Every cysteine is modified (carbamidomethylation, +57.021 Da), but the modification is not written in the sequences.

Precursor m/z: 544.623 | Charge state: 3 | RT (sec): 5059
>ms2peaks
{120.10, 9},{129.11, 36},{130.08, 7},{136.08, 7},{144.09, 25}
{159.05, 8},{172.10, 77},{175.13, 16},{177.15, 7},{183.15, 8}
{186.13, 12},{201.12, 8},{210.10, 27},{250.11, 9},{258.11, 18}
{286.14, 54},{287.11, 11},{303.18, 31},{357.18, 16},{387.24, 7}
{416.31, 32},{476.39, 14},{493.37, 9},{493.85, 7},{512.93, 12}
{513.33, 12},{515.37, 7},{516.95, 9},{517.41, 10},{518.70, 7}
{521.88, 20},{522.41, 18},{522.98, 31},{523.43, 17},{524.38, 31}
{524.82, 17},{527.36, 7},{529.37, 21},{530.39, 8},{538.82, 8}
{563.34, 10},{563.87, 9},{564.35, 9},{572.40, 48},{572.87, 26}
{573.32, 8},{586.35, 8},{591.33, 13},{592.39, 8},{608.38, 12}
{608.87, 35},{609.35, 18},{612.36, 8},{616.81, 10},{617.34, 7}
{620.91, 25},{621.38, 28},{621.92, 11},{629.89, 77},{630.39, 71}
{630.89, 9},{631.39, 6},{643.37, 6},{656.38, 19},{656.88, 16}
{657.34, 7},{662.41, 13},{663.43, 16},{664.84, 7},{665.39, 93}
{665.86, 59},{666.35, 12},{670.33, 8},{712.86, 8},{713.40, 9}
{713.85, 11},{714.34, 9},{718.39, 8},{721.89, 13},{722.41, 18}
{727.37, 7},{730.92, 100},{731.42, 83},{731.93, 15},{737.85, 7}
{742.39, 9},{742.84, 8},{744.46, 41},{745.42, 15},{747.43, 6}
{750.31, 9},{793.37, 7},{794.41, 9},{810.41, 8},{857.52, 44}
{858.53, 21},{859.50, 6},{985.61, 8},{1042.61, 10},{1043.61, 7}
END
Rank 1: (+43.01)-QMADTGKLNTLLQR
Confidence: 0.85
Calculated monoisotopic mass: 1630.8461 Da
Cleavages seen: 11 of 13
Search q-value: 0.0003
From protein: Heterogeneous nuclear ribonucleoprotein U (HNRNPU, Q00839)
Position in protein: 545-558
Protein's organism: Homo sapiens
Order not shown by the fragments: M2-A3, L12-Q13
Fragment ions:
m/z 730.92: y13 2+
m/z 665.39: y12 2+ or b12 2+
m/z 629.89: y11 2+
m/z 172.10: b1
m/z 630.39: y5
m/z 286.14: b2-NH3 or y2-NH3
m/z 572.40: y10 2+
m/z 857.52: y7
m/z 744.46: y6
m/z 608.87: b11 2+
m/z 416.31: y3
m/z 303.18: y2 or b2
m/z 144.09: a1
m/z 529.37: y4
m/z 858.53: y7 iso1
m/z 521.88: y9 2+
m/z 656.38: b12-H2O 2+ or y12-H2O 2+
m/z 175.13: y1
m/z 357.18: b3-NH3
m/z 745.42: y6 iso1
m/z 1042.61: y9
m/z 530.39: y4 iso1
m/z 612.36: y5-H2O
m/z 985.61: y8
m/z 727.37: y6-NH3
m/z 1043.61: y9 iso1

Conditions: Organism(s): Homo sapiens. Digestion of the proteins employed trypsin. Acquired on Orbitrap Fusion Lumos with HCD. MS2 resolution: low (0.5 m/z tolerance).